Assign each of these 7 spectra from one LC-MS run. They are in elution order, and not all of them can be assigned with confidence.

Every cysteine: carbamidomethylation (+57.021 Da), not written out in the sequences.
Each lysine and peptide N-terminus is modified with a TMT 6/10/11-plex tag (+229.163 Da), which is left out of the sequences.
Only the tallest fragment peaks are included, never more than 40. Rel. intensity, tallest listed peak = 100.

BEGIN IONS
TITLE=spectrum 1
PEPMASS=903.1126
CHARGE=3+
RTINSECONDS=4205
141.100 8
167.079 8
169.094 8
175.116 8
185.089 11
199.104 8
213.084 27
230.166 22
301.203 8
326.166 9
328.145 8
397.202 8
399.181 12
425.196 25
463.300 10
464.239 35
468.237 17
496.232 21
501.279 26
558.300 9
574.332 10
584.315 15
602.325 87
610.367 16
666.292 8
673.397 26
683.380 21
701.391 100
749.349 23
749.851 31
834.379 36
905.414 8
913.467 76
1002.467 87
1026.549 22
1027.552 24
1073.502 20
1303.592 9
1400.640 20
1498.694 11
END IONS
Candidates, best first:
1. AAETVPDLPSPPTEAPAPASN[Deamidated]TSTR, probability 0.99
Peak identities:
701.391,b5
1002.467,y10
602.325,b4
913.467,b7
834.379,y8
464.239,y4
749.851,y15++ isotope
213.084,int. PD
673.397,a5
501.279,b3
425.196,int. PPTE
1027.552,b8 isotope
749.349,y15++
230.166,whole tag
1026.549,b8
496.232,int. PPTEA
683.380,b5-H2O
1073.502,y11
1400.640,y14
584.315,b4-H2O
399.181,int. PTEA
185.089,int. PS
574.332,a4
326.166,int. PDL
1303.592,y13
169.094,int. AP
167.079,int. PS-H2O
328.145,int. PTE
141.100,int. AP-CO
905.414,y9
199.104,int. PT
666.292,y6
301.203,b1
175.116,y1

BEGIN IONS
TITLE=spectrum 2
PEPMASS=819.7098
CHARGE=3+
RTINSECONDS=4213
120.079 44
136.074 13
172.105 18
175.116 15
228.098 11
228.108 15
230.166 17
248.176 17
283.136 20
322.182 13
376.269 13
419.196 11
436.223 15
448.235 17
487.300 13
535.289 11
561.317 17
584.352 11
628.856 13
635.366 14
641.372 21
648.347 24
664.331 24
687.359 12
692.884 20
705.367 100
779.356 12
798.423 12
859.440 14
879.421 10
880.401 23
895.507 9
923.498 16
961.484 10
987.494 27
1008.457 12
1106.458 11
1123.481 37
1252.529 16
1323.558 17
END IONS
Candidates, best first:
1. AM[Oxidation]LSGPGQFAENETN[Deamidated]EVNFR, probability 0.85
2. AM[Oxidation]LSGPGQFAEN[Deamidated]ETNEVNFR, probability 0.15
Localization is not certain.
Peak identities, taking the likeliest candidate:
705.367,b5
120.079,Imm-F
1123.481,y9
987.494,b8
648.347,b4
664.331,y5
880.401,y7
641.372,b5-CH4SO
283.136,int. PGQ
561.317,b3
230.166,whole tag
448.235,b2
1323.558,y11
1252.529,y10
923.498,b8-CH4SO
175.116,y1
436.223,y3
859.440,b7
322.182,y2
687.359,b5-H2O
779.356,y6
1106.458,y9-NH3
584.352,b4-CH4SO
419.196,y3-NH3
535.289,y4

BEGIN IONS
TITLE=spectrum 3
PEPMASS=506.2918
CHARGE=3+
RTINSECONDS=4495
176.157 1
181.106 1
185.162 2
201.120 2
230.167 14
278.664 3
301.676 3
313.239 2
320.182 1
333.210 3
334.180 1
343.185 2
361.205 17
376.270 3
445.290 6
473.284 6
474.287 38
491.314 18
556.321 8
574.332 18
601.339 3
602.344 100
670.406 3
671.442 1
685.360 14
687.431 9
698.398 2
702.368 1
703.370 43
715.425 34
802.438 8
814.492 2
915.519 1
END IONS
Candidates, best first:
1. MLQLVEES[Dehydrated]K, probability 0.85
2. anything else, probability 0.15
Peak identities:
602.344,b3
703.370,y4
474.287,b2
715.425,b4
574.332,y3
361.205,b1
230.167,whole tag
685.360,y4-H2O
687.431,a4
556.321,y3-H2O
802.438,y5
445.290,y2
333.210,a1
278.664,y3-H2O++
376.270,y1
814.492,b5
343.185,y4-H2O++
698.398,b4-NH3
915.519,y6

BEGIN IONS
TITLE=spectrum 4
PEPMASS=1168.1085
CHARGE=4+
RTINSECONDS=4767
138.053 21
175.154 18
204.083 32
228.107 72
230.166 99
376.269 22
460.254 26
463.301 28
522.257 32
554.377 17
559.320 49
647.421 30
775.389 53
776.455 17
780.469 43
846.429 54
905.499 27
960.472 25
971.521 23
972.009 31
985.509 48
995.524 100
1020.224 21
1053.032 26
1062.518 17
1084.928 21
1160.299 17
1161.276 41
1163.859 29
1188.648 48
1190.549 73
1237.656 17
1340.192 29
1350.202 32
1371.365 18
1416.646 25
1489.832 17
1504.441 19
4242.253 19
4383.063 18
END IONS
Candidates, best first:
1. TEVSEANTEPEPVKPEGLVVN[Deamidated]GKEEEPSVEEALSK selected as M+1, probability 0.90
Peak identities:
995.524,y14++
230.166,whole tag
1190.549,b9
846.429,b6
775.389,b5
559.320,b3
985.509,b14++
1188.648,y9
780.469,int. PEPVK
1350.202,y21++
647.421,y4
1340.192,b21++
463.301,y2
905.499,y6
460.254,b2
1053.032,y15++
960.472,b7
1416.646,b11
376.269,y1
1084.928,y24+++
554.377,int. PVK
776.455,y5
1160.299,y26+++

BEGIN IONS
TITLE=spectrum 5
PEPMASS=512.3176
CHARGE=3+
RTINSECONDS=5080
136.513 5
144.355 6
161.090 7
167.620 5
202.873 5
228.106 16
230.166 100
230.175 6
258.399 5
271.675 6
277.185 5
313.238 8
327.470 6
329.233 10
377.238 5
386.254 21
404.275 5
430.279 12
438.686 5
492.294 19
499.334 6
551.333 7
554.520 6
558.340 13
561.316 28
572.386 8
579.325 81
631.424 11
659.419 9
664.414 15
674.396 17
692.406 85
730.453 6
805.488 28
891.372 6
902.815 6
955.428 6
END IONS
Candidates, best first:
1. VYSILAST[Dehydrated]LK, probability 0.75
2. VYSILAS[Dehydrated]TLK, probability 0.10
Localization is not certain.
Peak identities, taking the likeliest candidate:
230.166,whole tag
692.406,b4
579.325,b3
561.316,b3-H2O
805.488,b5
492.294,b2
674.396,b4-H2O
664.414,a4
329.233,b1
659.419,y4
572.386,y3
551.333,a3
730.453,y5

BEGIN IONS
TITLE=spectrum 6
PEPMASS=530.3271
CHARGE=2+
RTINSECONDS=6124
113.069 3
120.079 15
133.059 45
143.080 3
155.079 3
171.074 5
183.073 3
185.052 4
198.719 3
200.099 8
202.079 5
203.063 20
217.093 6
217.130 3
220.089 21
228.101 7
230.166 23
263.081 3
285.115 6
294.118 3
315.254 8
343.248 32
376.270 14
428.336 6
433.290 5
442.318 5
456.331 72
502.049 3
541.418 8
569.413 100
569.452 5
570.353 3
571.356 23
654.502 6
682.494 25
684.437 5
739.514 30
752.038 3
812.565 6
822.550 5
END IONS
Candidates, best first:
1. LLLLGTSN, probability 0.99
Peak identities:
569.413,b3
456.331,b2
133.059,y1
343.248,b1
739.514,b5
682.494,b4
230.166,whole tag
220.089,y2
203.063,y2-NH3
541.418,a3
315.254,a1
654.502,a4
428.336,a2
822.550,b6-H2O
202.079,y2-H2O

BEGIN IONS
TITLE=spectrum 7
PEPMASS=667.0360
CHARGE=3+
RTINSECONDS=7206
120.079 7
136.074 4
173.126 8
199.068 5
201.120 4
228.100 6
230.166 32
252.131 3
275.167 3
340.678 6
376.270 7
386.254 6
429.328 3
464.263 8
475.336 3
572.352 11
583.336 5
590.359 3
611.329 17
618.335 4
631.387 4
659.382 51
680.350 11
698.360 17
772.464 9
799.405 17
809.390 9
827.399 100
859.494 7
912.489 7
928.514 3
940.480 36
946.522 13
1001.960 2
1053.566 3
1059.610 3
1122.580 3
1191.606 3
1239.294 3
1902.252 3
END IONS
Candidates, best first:
1. SFFSEIISSIS[Dehydrated]DVK, probability 0.65
2. SFFSEIISSISD[Dehydrated]VK, probability 0.25
Localization is not certain.
Peak identities, taking the likeliest candidate:
827.399,b5
659.382,y4
940.480,b6
230.166,whole tag
698.360,b4
611.329,b3
799.405,a5
946.522,y7
680.350,b4-H2O
572.352,y3-H2O
809.390,b5-H2O
772.464,y5
464.263,b2
173.126,int. IS-CO
120.079,Imm-F
912.489,a6
859.494,y6
376.270,y1
583.336,a3
201.120,int. IS
1053.566,b7
475.336,y2
590.359,y3
1122.580,b8-H2O
928.514,y7-H2O
1059.610,y8

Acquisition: The material is from Mus musculus. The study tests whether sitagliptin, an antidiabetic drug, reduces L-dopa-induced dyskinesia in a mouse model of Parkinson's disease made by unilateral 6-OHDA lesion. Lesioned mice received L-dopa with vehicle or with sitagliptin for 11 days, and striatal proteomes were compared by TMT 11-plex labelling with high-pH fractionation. Experimental condition: run type: fraction series; material: striatum; mixed conditions: vehicle + L-dopa and sitagliptin + L-dopa; fraction: fraction 03. Digestion protease: trypsin. Instrument used: Orbitrap Exploris 240. Fragmentation used: HCD.